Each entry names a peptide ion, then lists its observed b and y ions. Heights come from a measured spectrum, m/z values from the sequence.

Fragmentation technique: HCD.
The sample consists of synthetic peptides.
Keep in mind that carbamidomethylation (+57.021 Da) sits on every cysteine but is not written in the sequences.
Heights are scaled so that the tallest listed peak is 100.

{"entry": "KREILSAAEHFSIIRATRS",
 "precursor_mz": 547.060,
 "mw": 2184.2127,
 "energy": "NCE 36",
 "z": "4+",
 "mz": [106.050, 235.145, 262.151, 285.203, 364.227, 396.560, 399.745, 408.756, 414.246, 428.235, 434.236, 452.272, 486.932, 525.806, 527.330, 568.315, 594.336, 634.346, 658.857, 686.380, 694.376, 729.894, 773.410, 798.483, 869.520, 886.494, 998.563],
 "intensity": [100, 9, 6, 5, 6, 45, 10, 7, 13, 14, 16, 29, 6, 86, 15, 16, 83, 10, 45, 25, 46, 29, 27, 15, 8, 13, 16],
 "label": ["y1", "y6+++", "y2", "b2", "b6++", "y10+++", "b7++", "y7++", "b3", "b11+++", "y4", "y8++", "y13+++", "y9++", "b4", "b10++", "y10++", "y17+++", "y11++", "y18+++", "y12++", "y13++", "y14++", "b7", "b8", "y16++", "b9"]}

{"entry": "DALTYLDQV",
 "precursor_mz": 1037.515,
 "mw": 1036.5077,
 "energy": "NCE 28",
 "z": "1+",
 "mz": [187.071, 246.145, 300.155, 361.172, 401.203, 474.256, 564.266, 637.319, 677.350, 738.367, 792.377, 851.451, 920.436],
 "intensity": [16, 28, 62, 28, 100, 20, 74, 28, 41, 9, 21, 5, 13],
 "label": ["b2", "y2", "b3", "y3", "b4", "y4", "b5", "y5", "b6", "y6", "b7", "y7", "b8"]}

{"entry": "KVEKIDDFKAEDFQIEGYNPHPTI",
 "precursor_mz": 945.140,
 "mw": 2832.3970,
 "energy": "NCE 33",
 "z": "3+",
 "mz": [228.171, 233.150, 330.202, 357.213, 467.261, 485.308, 552.308, 564.314, 587.827, 598.392, 709.862, 713.419, 783.396, 828.446, 847.425, 898.442, 903.967, 975.515, 996.999, 1027.484, 1135.552, 1140.568],
 "intensity": [17, 29, 100, 40, 27, 19, 14, 62, 12, 14, 16, 19, 33, 28, 32, 47, 20, 32, 13, 46, 15, 31],
 "label": ["b2", "y2", "y3", "b3", "y4", "b4", "b9++", "y5", "b10++", "b5", "b12++", "b6", "b13++", "b7", "b14++", "y8", "b15++", "b8", "b17++", "y9", "b19++", "y10"]}

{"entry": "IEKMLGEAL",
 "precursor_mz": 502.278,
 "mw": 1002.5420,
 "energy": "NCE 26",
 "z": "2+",
 "mz": [132.102, 203.139, 243.134, 332.182, 371.229, 389.203, 401.212, 436.731, 502.269, 615.353, 633.328, 672.375, 761.423, 801.417, 872.455, 890.465],
 "intensity": [75, 81, 51, 3, 3, 7, 19, 43, 83, 28, 7, 7, 100, 58, 80, 74],
 "label": ["y1", "y2", "b2", "y3", "b3", "y4", "b7++", "b8++", "b4", "b5", "y6", "b6", "y7", "b7", "b8", "y8"]}

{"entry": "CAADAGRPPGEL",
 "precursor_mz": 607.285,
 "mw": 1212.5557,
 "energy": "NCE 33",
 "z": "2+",
 "mz": [132.102, 232.075, 303.112, 415.219, 418.139, 489.176, 512.271, 541.738, 668.373, 702.299, 725.394, 796.431, 799.352, 911.458, 953.426, 982.495, 1053.532, 1082.468],
 "intensity": [3, 59, 41, 5, 13, 2, 39, 2, 5, 12, 50, 73, 2, 69, 2, 100, 16, 2],
 "label": ["y1", "b2", "b3", "y4", "b4", "b5", "y5", "b11++", "y6", "b7", "y7", "y8", "b8", "y9", "b10", "y10", "y11", "b11"]}

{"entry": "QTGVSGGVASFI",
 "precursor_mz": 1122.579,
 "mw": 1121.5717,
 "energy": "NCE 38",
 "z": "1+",
 "mz": [132.102, 230.114, 279.170, 287.135, 386.203, 473.235, 587.278, 686.347, 757.384],
 "intensity": [6, 100, 37, 68, 24, 12, 22, 6, 5],
 "label": ["y1", "b2", "y2", "b3", "b4", "b5", "b7", "b8", "b9"]}

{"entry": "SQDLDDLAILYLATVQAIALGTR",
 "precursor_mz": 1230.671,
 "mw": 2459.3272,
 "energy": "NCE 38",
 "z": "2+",
 "mz": [175.119, 216.098, 276.167, 331.125, 333.188, 444.209, 446.272, 517.309, 559.236, 630.393, 701.430, 829.489, 928.557, 971.468, 1029.605, 1100.642, 1213.726, 1376.790, 1489.874, 1673.995],
 "intensity": [51, 22, 15, 53, 43, 44, 14, 40, 24, 14, 15, 27, 21, 10, 40, 72, 26, 100, 56, 12],
 "label": ["y1", "b2", "y2", "b3", "y3", "b4", "y4", "y5", "b5", "y6", "y7", "y8", "y9", "b9", "y10", "y11", "y12", "y13", "y14", "y16"]}

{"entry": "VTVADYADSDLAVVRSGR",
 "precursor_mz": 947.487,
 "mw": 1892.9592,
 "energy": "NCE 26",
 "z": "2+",
 "mz": [175.119, 319.172, 371.229, 486.256, 530.299, 649.319, 673.410, 704.863, 720.356, 762.376, 797.895, 835.383, 847.429, 857.532, 1037.442, 1059.591, 1245.655, 1523.745],
 "intensity": [4, 9, 5, 8, 68, 7, 4, 100, 6, 7, 9, 19, 8, 62, 22, 42, 5, 4],
 "label": ["y1", "y3", "b4", "b5", "y10++", "b6", "y6", "y13++", "b7", "y14++", "y15++", "b8", "y16++", "y8", "b10", "y10", "y12", "y14"]}

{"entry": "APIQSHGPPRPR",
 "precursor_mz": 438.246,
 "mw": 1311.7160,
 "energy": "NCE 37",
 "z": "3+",
 "mz": [169.097, 175.119, 272.172, 311.693, 340.204, 408.733, 428.273, 452.249, 516.278, 525.326, 572.820, 621.347, 622.378, 679.400, 816.459, 903.491],
 "intensity": [38, 45, 31, 5, 28, 46, 6, 78, 92, 7, 100, 15, 28, 37, 4, 9],
 "label": ["b2", "y1", "y2", "y5++", "y6++", "y7++", "y3", "y8++", "y9++", "y4", "y10++", "y11++", "y5", "y6", "y7", "y8"]}

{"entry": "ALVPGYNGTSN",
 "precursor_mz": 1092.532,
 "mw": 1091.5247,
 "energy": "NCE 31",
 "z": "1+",
 "mz": [185.128, 220.093, 284.197, 321.140, 492.205, 655.268, 712.290, 809.342, 908.411],
 "intensity": [8, 4, 3, 2, 5, 3, 2, 100, 7],
 "label": ["b2", "y2", "b3", "y3", "y5", "y6", "y7", "y8", "y9"]}

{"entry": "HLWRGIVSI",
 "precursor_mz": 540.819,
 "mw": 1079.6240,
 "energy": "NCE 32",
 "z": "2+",
 "mz": [110.071, 132.102, 219.134, 251.150, 382.222, 431.756, 475.272, 763.436, 830.488, 862.505, 943.572],
 "intensity": [80, 60, 75, 69, 33, 28, 28, 30, 100, 41, 82],
 "label": ["imm H", "y1", "y2", "b2", "b6++", "b7++", "b8++", "b6", "y7", "b7", "y8"]}

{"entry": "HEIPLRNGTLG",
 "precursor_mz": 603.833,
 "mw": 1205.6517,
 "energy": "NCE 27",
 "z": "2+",
 "mz": [189.123, 267.109, 380.193, 509.775, 566.317, 827.473, 940.557, 1018.543, 1069.600],
 "intensity": [7, 59, 42, 8, 17, 100, 55, 6, 24],
 "label": ["y2", "b2", "b3", "b9++", "b10++", "y8", "y9", "b9", "y10"]}

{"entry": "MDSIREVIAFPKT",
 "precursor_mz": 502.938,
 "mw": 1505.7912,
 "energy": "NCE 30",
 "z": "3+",
 "mz": [120.066, 246.644, 247.075, 248.160, 334.107, 338.705, 345.213, 366.671, 416.205, 472.747, 492.282, 530.811, 563.319, 587.353, 603.292, 630.869, 676.403, 688.383, 732.334, 831.403, 944.487, 1015.524, 1162.593],
 "intensity": [13, 2, 28, 13, 3, 2, 99, 11, 8, 2, 22, 4, 25, 4, 2, 51, 13, 100, 18, 38, 7, 11, 4],
 "label": ["y1", "y4++", "b2", "y2", "b3", "y6++", "y3", "b6++", "b7++", "b8++", "y4", "y9++", "y5", "y10++", "b5", "y11++", "y6", "y12++", "b6", "b7", "b8", "b9", "b10"]}